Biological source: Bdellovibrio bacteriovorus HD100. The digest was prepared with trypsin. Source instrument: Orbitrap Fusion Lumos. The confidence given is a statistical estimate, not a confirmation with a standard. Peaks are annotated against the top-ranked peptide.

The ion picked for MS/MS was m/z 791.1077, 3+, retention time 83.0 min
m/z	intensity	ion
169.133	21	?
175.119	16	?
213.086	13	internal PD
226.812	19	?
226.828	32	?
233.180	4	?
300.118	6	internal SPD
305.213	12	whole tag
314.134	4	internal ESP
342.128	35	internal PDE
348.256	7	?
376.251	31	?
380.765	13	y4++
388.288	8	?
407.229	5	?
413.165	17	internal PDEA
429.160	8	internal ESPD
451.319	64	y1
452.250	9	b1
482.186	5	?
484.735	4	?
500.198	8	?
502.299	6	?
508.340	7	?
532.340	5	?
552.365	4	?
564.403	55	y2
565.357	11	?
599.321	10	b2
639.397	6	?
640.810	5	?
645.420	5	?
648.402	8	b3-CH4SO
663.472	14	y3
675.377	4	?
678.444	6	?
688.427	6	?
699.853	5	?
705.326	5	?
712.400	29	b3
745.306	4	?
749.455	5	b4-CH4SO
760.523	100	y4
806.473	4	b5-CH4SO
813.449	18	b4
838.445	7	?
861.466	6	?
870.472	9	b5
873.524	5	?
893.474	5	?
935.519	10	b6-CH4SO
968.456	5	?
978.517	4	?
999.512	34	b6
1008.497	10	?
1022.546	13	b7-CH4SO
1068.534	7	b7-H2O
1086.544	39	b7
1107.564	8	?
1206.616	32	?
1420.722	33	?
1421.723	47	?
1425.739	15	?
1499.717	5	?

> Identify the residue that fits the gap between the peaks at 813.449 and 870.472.
The separation is 57.023, consistent with glycine (G) at residue mass 57.021.

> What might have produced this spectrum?
[TMTpro]-M[Oxidation]FITGESPDEALPVLK[TMTpro] [0.99]
Probable co-eluting peptide: [TMTpro]-INIIDTPGHVDFTIEVER (3+), giving y1 175.119, b2 532.340, b3 645.420, y7 893.474, y8 1008.497, y9 1107.564